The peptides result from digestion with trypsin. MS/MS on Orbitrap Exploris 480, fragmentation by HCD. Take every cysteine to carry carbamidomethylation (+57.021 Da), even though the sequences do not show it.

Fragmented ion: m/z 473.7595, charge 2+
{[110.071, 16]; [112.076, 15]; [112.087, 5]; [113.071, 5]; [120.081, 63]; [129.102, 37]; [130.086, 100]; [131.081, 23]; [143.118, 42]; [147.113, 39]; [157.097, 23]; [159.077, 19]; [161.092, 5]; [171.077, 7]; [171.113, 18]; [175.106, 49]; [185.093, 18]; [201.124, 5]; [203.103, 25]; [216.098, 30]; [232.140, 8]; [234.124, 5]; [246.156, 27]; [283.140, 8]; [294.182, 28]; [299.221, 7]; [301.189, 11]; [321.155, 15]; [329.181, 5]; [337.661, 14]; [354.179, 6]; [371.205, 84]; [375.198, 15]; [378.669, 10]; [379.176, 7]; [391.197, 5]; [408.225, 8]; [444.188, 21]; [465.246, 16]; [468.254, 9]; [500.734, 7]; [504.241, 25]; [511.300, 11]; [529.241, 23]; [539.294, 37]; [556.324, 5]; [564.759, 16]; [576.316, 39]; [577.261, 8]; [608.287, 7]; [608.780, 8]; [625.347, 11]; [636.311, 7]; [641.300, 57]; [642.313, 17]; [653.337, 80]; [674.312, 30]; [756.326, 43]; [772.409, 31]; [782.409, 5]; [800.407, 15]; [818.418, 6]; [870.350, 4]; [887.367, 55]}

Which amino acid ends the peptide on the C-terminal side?
Lysine, i.e. K.

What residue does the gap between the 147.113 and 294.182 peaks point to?
A difference of 147.069 is observed; it matches phenylalanine (F), residue mass 147.068.

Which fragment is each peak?
y1-NH3 at 130.086, b3 at 371.205, b6 at 653.337, immonium F at 120.081, y1 at 147.113, y5 at 576.316, b5 at 539.294, y1-H2O at 129.102, a7 at 772.409, y6-NH3 at 674.312, y2 at 294.182, precursor-NH3 2+ at 465.246, b7 at 800.407, y6-NH3 2+ at 337.661, a5 at 511.300, b4 at 468.254, internal PAN at 283.140, y3 at 408.225, b6-NH3 at 636.311, b3-NH3 at 354.179, immonium R-NH3 at 112.087, y3-NH3 at 391.197

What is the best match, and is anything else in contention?
#1 RVDPANFK (99%)